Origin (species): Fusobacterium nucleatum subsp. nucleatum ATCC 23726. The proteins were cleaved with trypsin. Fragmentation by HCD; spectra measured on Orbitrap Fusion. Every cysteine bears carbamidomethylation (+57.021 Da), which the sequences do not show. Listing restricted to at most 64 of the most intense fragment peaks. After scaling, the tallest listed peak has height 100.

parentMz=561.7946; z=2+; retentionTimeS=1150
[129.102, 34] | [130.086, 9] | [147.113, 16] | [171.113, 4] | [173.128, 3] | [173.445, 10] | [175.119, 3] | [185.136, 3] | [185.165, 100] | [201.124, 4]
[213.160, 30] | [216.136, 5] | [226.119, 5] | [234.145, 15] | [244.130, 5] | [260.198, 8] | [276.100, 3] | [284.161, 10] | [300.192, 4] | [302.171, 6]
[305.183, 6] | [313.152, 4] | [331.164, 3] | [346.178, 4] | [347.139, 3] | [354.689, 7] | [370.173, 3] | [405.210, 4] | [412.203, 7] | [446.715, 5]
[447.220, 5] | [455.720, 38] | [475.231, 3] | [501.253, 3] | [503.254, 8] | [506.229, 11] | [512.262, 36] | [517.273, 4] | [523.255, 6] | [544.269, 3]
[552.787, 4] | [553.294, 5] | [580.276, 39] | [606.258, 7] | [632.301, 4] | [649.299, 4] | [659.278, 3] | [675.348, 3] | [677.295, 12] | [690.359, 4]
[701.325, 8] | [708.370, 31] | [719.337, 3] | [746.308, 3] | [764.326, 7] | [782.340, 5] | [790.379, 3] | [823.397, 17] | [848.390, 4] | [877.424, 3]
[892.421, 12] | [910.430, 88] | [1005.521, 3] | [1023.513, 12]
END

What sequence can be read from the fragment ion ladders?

The precursor, m/z 561.7946 with charge state 2+, has neutral mass 1121.575 Da.

y-ion ladder, read starting at the C-terminus, from H2O plus a proton (19.018):
y1 147.113: +128.095 = K
y2 234.145: +87.032 = S
y3 305.183: +71.038 = A
y 523.255: +218.072 = a gap consistent with A + M(+15.99), or M + S
y 580.276: +57.021 = G
y 708.370: +128.094 = K
y 823.397: +115.027 = D
y 910.430: +87.033 = S
y 1023.513: +113.083 = L/I
From the end of the y ladder to the whole peptide (MH+): 99.07 = V

For the b series, read from the N-terminus and start from a proton (1.007):
b2 213.160: +212.153 = a gap consistent with L/I + V
b3 300.192: +87.032 = S

Combined: VLSDKG[gap 218.072]ASK. These steps give only the mass of each gap. Any L could be I.

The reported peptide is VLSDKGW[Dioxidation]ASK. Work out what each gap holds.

- W[Dioxidation]: calculated 218.069, observed 218.072
Its calculated mass is 1121.572 Da, and the precursor gives 1121.575.

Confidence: strong
Identified fragments: y1 = 147.113; y2 = 234.145; y3 = 305.183; y4 = 523.255; y5 = 580.276; y6 = 708.370; y6++ = 354.689; y7 = 823.397; y7++ = 412.203; y8 = 910.430; y8++ = 455.720; y9 = 1023.513; y9++ = 512.262; b2 = 213.160; b3 = 300.192; y1-H2O = 129.102; y1-NH3 = 130.086; y2-H2O = 216.136; y4-NH3 = 506.229; y6-H2O = 690.359; y6-NH3++ = 346.178; y8-H2O = 892.421; y8-H2O++ = 446.715; y9-H2O++ = 503.254; a2 = 185.165; prec-H2O++ = 552.787; internal LS-CO = 173.128; internal LS = 201.124; internal DK = 244.130; internal GW[Dioxidation] = 276.100; internal SDK-H2O = 313.152; internal SDK = 331.164; internal GW[Dioxidation]A = 347.139; internal KGW[Dioxidation]A = 475.231; prec-H2O++ 13C = 553.294